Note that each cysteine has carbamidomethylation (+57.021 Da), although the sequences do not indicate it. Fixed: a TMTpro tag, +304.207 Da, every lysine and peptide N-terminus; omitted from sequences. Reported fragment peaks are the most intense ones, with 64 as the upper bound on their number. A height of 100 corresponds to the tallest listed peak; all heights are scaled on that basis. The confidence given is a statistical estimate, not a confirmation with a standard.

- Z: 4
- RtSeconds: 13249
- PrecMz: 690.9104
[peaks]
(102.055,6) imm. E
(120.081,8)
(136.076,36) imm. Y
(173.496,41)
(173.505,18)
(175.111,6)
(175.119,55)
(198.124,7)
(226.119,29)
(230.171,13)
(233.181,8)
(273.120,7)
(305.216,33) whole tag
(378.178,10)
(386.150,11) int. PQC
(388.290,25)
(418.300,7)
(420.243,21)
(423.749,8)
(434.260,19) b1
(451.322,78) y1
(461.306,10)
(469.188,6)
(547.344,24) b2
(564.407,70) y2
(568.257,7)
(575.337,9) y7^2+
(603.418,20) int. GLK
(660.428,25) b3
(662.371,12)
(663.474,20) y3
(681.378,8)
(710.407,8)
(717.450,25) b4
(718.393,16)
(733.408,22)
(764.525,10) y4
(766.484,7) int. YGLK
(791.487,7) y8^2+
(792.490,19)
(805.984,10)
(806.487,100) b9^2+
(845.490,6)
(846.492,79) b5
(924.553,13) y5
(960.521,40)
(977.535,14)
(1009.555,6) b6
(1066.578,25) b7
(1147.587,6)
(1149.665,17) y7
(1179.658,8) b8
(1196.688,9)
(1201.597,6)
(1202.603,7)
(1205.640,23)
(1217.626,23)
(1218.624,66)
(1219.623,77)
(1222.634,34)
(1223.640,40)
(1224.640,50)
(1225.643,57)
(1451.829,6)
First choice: ELLGEYGLKPQCTVIK
Conf.: 0.99
Other possibilities: nothing close
Elemental formula: C107[13C]21H213N23[15N]6O34S; Theoretical neutral mass: 2759.6077 Da; Bonds covered: 14 of 15; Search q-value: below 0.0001; Protein's organism: Mus musculus; Observed mass: 2759.612 Da; Residues whose order the peaks leave open: P10-Q11
Probable co-eluting peptide: DLEALMLDR (2+), giving y1 175.119, b3 662.371, y6 718.393, b4 733.408, y8 960.521, b6 977.535, b8 1205.640

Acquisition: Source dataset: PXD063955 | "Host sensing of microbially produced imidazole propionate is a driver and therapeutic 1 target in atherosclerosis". Organism: Mus musculus. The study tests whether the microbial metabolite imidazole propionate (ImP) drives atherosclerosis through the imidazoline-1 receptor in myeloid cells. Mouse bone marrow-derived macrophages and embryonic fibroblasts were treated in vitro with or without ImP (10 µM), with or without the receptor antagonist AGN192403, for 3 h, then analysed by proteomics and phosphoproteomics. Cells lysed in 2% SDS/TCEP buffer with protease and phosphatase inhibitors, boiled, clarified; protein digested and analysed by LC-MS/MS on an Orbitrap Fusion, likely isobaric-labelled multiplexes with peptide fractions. The proteins were cleaved with trypsin. Fragmentation was carried out by HCD, with Orbitrap Fusion as the instrument.